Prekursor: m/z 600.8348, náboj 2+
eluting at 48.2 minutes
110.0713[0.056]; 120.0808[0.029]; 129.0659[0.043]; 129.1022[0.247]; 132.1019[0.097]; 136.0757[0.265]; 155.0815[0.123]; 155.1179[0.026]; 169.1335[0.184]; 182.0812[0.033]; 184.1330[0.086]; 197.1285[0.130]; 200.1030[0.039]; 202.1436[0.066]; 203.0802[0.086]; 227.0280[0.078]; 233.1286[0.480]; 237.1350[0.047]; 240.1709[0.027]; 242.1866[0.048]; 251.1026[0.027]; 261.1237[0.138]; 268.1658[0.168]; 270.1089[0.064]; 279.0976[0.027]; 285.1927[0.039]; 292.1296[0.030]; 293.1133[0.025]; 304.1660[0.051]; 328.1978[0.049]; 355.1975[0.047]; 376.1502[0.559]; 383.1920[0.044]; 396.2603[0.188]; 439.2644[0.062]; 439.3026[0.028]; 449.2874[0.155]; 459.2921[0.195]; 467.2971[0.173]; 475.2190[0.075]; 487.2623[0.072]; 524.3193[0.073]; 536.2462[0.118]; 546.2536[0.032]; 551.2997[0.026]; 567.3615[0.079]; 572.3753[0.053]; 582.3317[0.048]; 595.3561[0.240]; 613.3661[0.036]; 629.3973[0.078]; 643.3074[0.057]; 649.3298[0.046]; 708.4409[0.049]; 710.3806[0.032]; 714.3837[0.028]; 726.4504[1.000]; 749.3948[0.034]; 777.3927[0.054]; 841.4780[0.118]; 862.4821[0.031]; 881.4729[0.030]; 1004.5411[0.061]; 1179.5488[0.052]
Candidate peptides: {"VPYDPGLKAGAL": "very high"}
Mods: none; Matched intensity: 55%; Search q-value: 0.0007; Protein's organism: Homo sapiens
Peak identities: 726.4504 -> y8 | 376.1502 -> internal PYD | 136.0757 -> immonium Y | 459.2921 -> y5 | 396.2603 -> internal PGLK | 169.1335 -> a2 | 467.2971 -> internal PGLKA | 268.1658 -> internal PGL | 197.1285 -> b2 | 841.4780 -> y9 | 132.1019 -> y1 | 629.3973 -> y7 | 475.2190 -> b4 | 524.3193 -> internal PGLKAG | 270.1089 -> internal DPG | 1004.5411 -> y10 | 643.3074 -> internal PYDPGL | 572.3753 -> y6 | 328.1978 -> internal KAGA | 383.1920 -> internal DPGL | 200.1030 -> internal AGA | 551.2997 -> y11++

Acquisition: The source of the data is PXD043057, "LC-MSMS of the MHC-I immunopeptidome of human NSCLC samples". The origin of the sample is Homo sapiens. Sample conditions: material: lung tumor tissue; clinical group: non-small cell lung carcinoma; extract: MHC class I immunoprecipitation (W6/32), eluted peptides. The samples were not digested with a protease. These spectra were measured on orbitrap.